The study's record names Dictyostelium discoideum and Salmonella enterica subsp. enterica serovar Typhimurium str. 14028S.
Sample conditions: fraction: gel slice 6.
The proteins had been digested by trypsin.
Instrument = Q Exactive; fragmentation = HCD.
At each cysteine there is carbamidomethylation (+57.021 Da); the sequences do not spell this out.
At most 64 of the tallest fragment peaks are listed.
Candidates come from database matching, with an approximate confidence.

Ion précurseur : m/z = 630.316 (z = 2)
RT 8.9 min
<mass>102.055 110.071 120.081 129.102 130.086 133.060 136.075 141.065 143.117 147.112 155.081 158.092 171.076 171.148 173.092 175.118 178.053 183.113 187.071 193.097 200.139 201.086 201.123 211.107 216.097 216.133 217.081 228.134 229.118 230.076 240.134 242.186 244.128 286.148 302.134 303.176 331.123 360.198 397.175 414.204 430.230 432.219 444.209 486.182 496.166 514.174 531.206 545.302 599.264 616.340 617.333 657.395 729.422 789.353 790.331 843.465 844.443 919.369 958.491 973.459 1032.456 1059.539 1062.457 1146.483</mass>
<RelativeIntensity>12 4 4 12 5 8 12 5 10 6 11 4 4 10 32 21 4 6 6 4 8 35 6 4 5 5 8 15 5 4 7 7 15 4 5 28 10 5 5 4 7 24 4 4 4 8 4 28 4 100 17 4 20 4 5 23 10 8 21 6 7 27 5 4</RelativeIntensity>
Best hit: AETDNIALEQR
Probability: 99%
Could also be: nothing close
Modified residues: none | Matched intensity: 63% | Cleavages seen: 9 of 10 | Protein: Vacuolin-A (vacA, O15706) | Location: 491-501 | Taxon: Dictyostelium discoideum | Observed mass: 1258.617 Da | Order taken from the database: A1-E2
Labelled peaks: 102.055 = imm(E) | 158.092 = y_1-NH3 | 173.092 = a_2 | 175.118 = y_1 | 200.139 = internal-NI-CO | 201.086 = b_2 | 217.081 = internal-TD | 228.134 = internal-NI | 230.076 = internal-DN | 286.148 = y_2-NH3 | 302.134 = b_3 | 303.176 = y_2 | 331.123 = internal-TDN | 414.204 = y_3-H2O | 432.219 = y_3 | 444.209 = internal-TDNI | 514.174 = b_5-NH3 | 531.206 = b_5 | 545.302 = y_4 | 616.340 = y_5 | 729.422 = y_6 | 843.465 = y_7 | 958.491 = y_8 | 1059.539 = y_9